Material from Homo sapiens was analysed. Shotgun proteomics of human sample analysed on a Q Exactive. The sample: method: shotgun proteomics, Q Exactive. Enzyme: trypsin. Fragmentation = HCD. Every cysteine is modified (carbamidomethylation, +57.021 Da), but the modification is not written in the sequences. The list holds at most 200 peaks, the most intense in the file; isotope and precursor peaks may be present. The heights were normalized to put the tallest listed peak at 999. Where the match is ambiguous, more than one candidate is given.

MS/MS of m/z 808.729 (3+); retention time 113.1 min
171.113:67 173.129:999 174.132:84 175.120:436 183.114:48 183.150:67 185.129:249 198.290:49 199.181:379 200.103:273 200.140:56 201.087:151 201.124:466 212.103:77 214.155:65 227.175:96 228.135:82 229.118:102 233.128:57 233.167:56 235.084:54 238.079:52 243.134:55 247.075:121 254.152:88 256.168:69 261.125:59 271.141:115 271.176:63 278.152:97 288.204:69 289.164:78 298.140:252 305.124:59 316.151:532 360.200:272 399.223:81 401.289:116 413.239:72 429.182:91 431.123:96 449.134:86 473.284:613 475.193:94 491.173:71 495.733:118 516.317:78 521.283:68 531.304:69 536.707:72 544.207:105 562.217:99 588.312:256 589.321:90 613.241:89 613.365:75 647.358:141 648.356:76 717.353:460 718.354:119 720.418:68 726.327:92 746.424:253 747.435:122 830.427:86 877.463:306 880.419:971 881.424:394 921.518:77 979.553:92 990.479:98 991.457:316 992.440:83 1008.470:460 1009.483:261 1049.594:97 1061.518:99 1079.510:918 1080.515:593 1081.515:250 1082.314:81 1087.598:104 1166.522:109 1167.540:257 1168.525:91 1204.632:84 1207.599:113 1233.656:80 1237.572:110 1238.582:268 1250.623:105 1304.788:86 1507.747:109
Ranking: {"SLDMDSIIAEVK(carb)AQYEDIANR": "99%"}
Mods: carbamylation on K12 | Intensity explained: 68% | Source protein: Keratin, type II cytoskeletal 8 (KRT8, P05787) | Taxon: Homo sapiens | Measured neutral mass: 2423.165 Da | Order not fixed by the main ion series: S1-L2, M4-D5, S6-V11
Annotation: a2 = 173.13, a2 13C = 174.13, y1 = 175.12, b2-H2O = 183.11, internal IA = 185.13, internal II-CO = 199.18, internal AQ = 200.10, internal AE = 201.09, b2 = 201.12, internal II = 227.18, internal LD = 229.12, internal DM = 247.08, internal VK(carb) = 271.18, y2 = 289.16, b3-H2O = 298.14, b3 = 316.15, y3 = 360.20, internal IAEV = 413.24, b4-H2O = 429.18, internal DMDS = 449.13, y4 = 473.28, y8-H2O^2+ = 495.73, b5-H2O = 544.21, b5 = 562.22, y5 = 588.31, y5 13C = 589.32, y6 = 717.35, y6 13C = 718.35, y7 = 880.42, y7 13C = 881.42, y8-H2O = 990.48, y8-NH3 = 991.46, y8 = 1008.47, y8 13C = 1009.48, y9-H2O = 1061.52, y9 = 1079.51, y9 13C = 1080.52, y9 13C2 = 1081.52, y10 = 1250.62